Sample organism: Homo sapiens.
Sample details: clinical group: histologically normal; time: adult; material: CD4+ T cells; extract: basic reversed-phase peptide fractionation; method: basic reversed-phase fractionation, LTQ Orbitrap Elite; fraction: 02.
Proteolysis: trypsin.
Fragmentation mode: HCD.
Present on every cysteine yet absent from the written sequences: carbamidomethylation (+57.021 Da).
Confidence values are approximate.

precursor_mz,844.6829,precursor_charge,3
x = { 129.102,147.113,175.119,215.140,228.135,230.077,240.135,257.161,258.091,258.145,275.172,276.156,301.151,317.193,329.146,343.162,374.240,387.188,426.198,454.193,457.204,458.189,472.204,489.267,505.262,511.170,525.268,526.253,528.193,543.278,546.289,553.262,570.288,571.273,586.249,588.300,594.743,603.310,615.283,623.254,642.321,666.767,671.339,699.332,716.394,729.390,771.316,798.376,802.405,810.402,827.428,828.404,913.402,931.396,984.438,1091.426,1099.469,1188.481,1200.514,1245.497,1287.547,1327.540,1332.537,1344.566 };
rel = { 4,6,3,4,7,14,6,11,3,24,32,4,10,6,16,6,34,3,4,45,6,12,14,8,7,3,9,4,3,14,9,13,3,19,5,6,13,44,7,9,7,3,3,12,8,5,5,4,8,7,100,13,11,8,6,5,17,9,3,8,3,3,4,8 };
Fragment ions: 129.102 [y1-H2O] | 147.113 [y1] | 258.145 [y2-H2O] | 276.156 [y2] | 301.151 [a3] | 329.146 [b3] | 343.162 [TSGP internal] | 387.188 [y3-NH3] | 457.204 [b8++] | 505.262 [y4] | 528.193 [PEDAD internal] | 594.743 [y9++] | 623.254 [y10++] | 642.321 [y5] | 666.767 [y11++] | 798.376 [b7] | 913.402 [b8] | 931.396 [y7] | 984.438 [b9] | 1091.426 [y8] | 1099.469 [b10] | 1188.481 [y9] | 1200.514 [b11] | 1245.497 [y10] | 1287.547 [b12] | 1327.540 [b13-NH3] | 1332.537 [y11] | 1344.566 [b13]
Shortlist:
#1 (carb)-GDLSRPEDADTSGPCCEHTQEK (confidence 99%)
Intensity explained: 30%; Cleavages seen: 14 of 21; Species: Homo sapiens; Neutral mass: 2531.027 Da; Stretches of unproven order: G1-L3, S4-E7, C16-E17, T19-Q20